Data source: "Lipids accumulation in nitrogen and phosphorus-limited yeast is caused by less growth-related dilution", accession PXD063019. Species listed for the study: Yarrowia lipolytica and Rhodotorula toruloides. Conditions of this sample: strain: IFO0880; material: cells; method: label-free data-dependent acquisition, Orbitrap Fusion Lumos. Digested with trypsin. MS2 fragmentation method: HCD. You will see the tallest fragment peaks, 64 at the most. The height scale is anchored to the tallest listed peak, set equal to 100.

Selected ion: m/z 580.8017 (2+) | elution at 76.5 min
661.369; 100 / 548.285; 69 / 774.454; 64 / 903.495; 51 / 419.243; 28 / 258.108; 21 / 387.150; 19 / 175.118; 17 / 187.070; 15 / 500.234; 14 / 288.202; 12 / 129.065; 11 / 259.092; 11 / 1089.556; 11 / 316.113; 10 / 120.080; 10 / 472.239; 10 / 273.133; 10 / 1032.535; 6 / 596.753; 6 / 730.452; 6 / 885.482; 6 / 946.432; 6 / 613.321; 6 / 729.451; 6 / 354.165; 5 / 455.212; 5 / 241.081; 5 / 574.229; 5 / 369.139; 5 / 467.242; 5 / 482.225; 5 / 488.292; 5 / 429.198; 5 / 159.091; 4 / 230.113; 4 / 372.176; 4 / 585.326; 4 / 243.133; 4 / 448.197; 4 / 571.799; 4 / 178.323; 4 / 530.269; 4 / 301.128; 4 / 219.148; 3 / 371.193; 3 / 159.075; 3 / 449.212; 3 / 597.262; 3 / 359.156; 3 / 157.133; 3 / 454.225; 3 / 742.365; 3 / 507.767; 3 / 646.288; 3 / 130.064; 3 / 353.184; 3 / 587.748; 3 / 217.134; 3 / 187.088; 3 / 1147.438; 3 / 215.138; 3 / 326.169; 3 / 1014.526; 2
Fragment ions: [(175.118, "y1 +R"), (288.202, "y2 +L"), (419.243, "y3 +M"), (548.285, "y4 +E"), (661.369, "y5 +L"), (774.454, "y6 +L"), (903.495, "y7 +E"), (1032.535, "y8 +E"), (1089.556, "y9 +G"), (129.065, "b2 +AG"), (258.108, "b3 +E"), (387.150, "b4 +E"), (500.234, "b5 +L"), (613.321, "b6 +L"), (742.365, "b7 +E"), (530.269, "y4-H2O"), (885.482, "y7-H2O"), (1014.526, "y8-H2O"), (507.767, "y8-H2O^2"), (369.139, "b4-H2O"), (482.225, "b5-H2O"), (230.113, "a3"), (359.156, "a4"), (472.239, "a5"), (585.326, "a6"), (571.799, "precursor-H2O^2"), (159.075, "GE-CO internal"), (187.070, "GE internal"), (215.138, "EL-CO internal"), (241.081, "EE-H2O internal"), (243.133, "EL internal"), (259.092, "EE internal"), (316.113, "GEE internal"), (354.165, "EEL-H2O internal"), (372.176, "EEL internal"), (429.198, "GEEL internal")]
Best hit: AGEELLEMLR [99%]
PTMs: none
Calculated mass: 1159.5907 Da
Error: -1.6 ppm
Backbone bonds with an ion: 9 of 9
Observed mass: 1159.589 Da
Order not shown by the fragments: none